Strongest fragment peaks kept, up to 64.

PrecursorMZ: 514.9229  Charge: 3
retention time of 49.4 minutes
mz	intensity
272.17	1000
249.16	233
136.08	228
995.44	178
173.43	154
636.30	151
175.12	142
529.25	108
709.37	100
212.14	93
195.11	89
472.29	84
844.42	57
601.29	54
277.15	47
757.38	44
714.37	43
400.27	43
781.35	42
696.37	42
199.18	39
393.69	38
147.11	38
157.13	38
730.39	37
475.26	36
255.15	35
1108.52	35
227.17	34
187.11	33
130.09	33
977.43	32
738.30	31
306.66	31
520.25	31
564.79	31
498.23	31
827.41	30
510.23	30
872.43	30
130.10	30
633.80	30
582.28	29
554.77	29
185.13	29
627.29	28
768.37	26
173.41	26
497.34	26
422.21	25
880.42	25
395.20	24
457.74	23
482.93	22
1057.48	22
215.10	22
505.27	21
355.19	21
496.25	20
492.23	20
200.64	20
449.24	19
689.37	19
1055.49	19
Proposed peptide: YIKEHN[+0.9840]GVDVDPR [very likely, 95%]
Elemental formula: C67H103N19O23
Precursor error: -0.4 ppm
Bonds covered: 7 of 12
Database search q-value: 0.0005
Source protein: Alpha-1,4 glucan phosphorylase (glgP, C0D3N1)
Protein positions: 524-536
Taxon: [Clostridium] asparagiforme
Stretches of unproven order: Y1-I2, K3-N6, V10-D11
Assigned peaks:
mz,ion
175.12,y1
272.17,y2
601.29,y5
757.38,y7
633.80,y11(2+)
277.15,b2
393.69,b6(2+)
422.21,b7(2+)
1057.48,b9
529.25,b9(2+)
636.30,b11(2+)
255.15,y2-17
768.37,b6-18
520.25,b9-18(2+)
627.29,b11-18(2+)
249.16,a2
187.11,int(VD-28)
215.10,int(VD)
395.20,int(KEH)
510.23,int(KEHN[+0.9840])
136.08,Y immonium

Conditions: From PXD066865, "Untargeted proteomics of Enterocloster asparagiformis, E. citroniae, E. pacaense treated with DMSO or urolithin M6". Enzyme: trypsin. Source instrument: Orbitrap Fusion.